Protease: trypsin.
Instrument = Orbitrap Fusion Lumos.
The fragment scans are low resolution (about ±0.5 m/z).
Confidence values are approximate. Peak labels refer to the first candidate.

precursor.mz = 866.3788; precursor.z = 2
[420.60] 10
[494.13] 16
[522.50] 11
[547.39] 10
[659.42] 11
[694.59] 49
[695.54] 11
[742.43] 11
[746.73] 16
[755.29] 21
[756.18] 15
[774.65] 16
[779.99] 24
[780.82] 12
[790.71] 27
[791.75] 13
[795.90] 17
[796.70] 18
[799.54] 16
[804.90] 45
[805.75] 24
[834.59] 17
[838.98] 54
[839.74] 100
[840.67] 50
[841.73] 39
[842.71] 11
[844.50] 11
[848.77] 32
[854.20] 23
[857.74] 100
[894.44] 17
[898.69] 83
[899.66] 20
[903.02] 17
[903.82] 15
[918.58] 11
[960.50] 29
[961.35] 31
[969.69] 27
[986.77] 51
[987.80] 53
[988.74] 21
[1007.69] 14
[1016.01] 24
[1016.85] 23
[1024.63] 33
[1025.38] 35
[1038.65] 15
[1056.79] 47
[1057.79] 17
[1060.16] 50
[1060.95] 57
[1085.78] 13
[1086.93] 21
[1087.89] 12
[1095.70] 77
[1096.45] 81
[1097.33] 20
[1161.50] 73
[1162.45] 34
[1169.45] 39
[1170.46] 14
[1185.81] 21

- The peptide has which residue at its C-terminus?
  R, arginine.

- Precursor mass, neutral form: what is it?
  Computed: 1730.743 Da. Method: (m/z − 1.00728) × 2.

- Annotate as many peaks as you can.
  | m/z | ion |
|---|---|
| 522.50 | y4 |
| 694.59 | y6 +GD |
| 898.69 | y8 +GF |
| 969.69 | y9 +A |
| 1056.79 | y10 +S |
| 1185.81 | y11 +E |
| 547.39 | b5 |
| 834.59 | b8 +ESA |
| 1038.65 | b10 +GF |
| 1095.70 | b11 +G |
| 659.42 | b6-NH3 |
| 857.74 | prec-H2O^2 |
| 695.54 | y6 M+1 |
| 899.66 | y8 M+1 |
| 1057.79 | y10 M+1 |

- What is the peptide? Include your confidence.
  QDSSEESAGFGDLFSR [secure]